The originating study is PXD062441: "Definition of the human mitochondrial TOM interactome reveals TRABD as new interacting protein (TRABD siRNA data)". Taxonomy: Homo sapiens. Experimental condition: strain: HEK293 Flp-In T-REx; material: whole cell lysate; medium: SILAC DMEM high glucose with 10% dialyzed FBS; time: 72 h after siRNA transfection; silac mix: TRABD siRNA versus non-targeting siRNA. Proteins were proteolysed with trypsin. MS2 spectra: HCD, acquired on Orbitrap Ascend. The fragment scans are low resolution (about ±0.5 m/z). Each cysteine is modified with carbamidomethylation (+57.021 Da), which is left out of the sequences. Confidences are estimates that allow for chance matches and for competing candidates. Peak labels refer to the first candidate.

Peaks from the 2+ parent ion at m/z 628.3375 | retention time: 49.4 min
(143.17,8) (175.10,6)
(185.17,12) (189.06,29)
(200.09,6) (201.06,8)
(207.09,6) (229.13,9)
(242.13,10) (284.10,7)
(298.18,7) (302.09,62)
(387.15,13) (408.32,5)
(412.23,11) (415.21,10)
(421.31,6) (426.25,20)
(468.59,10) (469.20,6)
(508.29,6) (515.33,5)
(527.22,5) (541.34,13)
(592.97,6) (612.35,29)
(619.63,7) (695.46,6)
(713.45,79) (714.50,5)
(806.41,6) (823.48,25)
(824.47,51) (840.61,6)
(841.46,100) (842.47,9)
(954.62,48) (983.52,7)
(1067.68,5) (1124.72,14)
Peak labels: y1 +R(+10.01) = 185.17, y2 +L = 298.18, y3 +Q = 426.25, y4 +D = 541.34, y5 +A = 612.35, y6 +T = 713.45, y7 +Q = 841.46, y7++ = 421.31, y8 +I = 954.62, y9 +L = 1067.68, y10 +G = 1124.72, b2 +MG = 189.06, b3 +L = 302.09, b4 +I = 415.21, y3-H2O = 408.32, y6-H2O = 695.46, y7-H2O = 823.48, y7-NH3 = 824.47, y7-H2O++ = 412.23, b3-H2O = 284.10, a4 = 387.15, a5 = 515.33, y6 13C = 714.50, y7 13C = 842.47
Assignment: MGLIQTADQLR(+10.01)
Assignment confidence: almost certain, 99%
Modified residues: a heavy SILAC label on R11
Chemical formula: C46[13C]6H92N12[15N]4O17S
Calculated mass: 1254.6630 Da
Precursor error: -2.0 ppm
Share of listed intensity explained: 83%
Bond coverage: 10 of 10
From protein: Tyrosine-protein phosphatase non-receptor type 1 (PTPN1, P18031)
Position in protein: 258-268
Neutral mass: 1254.660 Da
Order not fixed by the main ion series: none